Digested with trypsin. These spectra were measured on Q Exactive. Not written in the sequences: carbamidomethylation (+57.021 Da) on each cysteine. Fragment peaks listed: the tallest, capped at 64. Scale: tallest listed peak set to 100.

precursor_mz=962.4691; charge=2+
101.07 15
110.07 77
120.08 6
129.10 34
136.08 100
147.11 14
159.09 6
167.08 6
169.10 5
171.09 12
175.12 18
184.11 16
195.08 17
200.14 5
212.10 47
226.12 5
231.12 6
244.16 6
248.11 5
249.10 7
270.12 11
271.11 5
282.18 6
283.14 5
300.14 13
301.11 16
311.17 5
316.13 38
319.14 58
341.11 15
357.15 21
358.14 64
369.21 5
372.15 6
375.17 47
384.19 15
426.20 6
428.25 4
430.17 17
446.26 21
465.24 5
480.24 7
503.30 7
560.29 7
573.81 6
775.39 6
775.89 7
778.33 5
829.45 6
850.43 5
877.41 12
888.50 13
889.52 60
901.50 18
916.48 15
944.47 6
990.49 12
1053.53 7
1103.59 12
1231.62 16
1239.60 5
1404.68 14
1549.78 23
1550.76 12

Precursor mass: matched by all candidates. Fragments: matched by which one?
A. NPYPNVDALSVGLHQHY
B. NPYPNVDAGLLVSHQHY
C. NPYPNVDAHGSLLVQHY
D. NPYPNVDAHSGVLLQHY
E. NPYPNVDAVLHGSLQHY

Choice D (NPYPNVDAHSGVLLQHY).

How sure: 99%
Assignments:
* 101.07 = immonium Q
* 110.07 = immonium H
* 136.08 = immonium Y
* 184.11 = a2
* 195.08 = b2-NH3
* 212.10 = b2
* 311.17 = int(PNV)
* 319.14 = y2
* 357.15 = b3-H2O
* 358.14 = b3-NH3
* 375.17 = b3
* 426.20 = int(PNVD)
* 430.17 = y3-NH3
* 560.29 = y4
* 775.39 = y14^2
* 775.89 = y14^2 iso1
* 829.45 = y7
* 916.48 = y8
* 1053.53 = y9
* 1239.60 = y11
* 1549.78 = y14